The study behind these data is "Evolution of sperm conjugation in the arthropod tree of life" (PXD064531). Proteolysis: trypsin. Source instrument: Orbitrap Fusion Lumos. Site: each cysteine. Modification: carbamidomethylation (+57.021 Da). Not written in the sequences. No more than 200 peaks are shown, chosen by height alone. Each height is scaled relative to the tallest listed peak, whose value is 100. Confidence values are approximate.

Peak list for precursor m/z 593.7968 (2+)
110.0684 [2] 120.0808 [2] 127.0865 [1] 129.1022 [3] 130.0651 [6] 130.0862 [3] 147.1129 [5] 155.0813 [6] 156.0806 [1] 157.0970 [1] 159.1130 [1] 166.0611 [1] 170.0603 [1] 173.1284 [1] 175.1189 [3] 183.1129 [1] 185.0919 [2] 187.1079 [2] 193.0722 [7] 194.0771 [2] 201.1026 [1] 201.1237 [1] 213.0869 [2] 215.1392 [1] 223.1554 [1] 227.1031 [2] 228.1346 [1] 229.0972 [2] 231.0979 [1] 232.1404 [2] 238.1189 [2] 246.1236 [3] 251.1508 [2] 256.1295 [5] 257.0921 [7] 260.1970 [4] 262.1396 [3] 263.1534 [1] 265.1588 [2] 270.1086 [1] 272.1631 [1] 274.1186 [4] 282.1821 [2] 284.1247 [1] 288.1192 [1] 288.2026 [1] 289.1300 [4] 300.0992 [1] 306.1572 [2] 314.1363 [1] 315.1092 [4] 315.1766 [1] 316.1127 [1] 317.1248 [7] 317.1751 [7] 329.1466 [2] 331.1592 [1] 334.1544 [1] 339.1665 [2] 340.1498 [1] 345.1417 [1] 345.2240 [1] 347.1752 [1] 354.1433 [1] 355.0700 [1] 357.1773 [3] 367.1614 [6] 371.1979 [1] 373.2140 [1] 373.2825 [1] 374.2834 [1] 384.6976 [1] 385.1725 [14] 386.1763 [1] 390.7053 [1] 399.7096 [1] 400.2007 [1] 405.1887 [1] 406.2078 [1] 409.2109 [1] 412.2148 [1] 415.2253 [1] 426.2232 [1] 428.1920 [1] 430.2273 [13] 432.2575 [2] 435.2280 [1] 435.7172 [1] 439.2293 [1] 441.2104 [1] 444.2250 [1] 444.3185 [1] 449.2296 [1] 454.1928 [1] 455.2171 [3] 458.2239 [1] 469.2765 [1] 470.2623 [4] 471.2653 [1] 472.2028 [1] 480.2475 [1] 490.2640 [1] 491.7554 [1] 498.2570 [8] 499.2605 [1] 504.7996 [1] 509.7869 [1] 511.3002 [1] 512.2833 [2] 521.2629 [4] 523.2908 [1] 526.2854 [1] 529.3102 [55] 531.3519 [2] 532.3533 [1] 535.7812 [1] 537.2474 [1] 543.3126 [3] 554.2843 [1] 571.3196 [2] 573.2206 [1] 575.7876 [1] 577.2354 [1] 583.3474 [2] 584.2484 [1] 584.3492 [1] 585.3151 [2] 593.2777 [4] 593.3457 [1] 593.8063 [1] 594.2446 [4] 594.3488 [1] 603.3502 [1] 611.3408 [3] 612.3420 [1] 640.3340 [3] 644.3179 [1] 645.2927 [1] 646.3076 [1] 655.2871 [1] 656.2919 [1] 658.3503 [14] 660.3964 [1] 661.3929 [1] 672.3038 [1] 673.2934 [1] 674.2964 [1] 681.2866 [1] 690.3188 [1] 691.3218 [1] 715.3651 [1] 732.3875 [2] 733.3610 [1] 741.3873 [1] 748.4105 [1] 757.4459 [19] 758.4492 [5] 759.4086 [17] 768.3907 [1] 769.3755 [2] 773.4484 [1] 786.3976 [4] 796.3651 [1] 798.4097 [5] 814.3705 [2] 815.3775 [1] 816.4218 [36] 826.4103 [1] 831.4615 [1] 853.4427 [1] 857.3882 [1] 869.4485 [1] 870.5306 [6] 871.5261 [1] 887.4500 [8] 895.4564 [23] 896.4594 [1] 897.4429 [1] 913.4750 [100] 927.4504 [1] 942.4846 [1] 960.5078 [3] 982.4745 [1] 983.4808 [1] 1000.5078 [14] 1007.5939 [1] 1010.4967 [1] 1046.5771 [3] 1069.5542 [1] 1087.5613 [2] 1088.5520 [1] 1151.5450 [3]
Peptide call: WSPGTEPSLGR
Chance of being right: 0.99
Molecular formula: C52H79N15O17 | Calculated monoisotopic mass: 1185.5778 Da | Precursor error: +1.0 ppm | Observed mass: 1185.579 Da | Order not fixed by the main ion series: none
Fragment assignments: int. PG-CO = 127.09; int. PG = 155.08; int. SP-CO = 157.10; int. SL-CO = 173.13; y1 = 175.12; int. SL-H2O = 183.11; int. SP = 185.09; int. SL = 201.12; int. TE-H2O = 213.09; int. EP = 227.10; int. TE = 231.10; y2 = 232.14; int. PGT-H2O = 238.12; a2 = 246.12; int. PGT = 256.13; y5(2+) = 265.16; int. GTE-H2O = 270.11; b2 = 274.12; int. GTE = 288.12; int. EPS = 314.14; y3 = 345.22; y7-H2O(2+) = 371.20; int. PGTE = 385.17; int. PGTE+i = 386.18; y8-H2O(2+) = 399.71; y8-NH3(2+) = 400.20; b4 = 428.19; y4 = 432.26; y10-H2O(2+) = 491.76; y5-H2O = 511.30; y5-NH3 = 512.28; y5 = 529.31; y6 = 658.35; y7-H2O = 741.39; y8-H2O = 798.41; y8 = 816.42; y9-H2O = 895.46; y9-H2O+i = 896.46; y9 = 913.48; y10 = 1000.51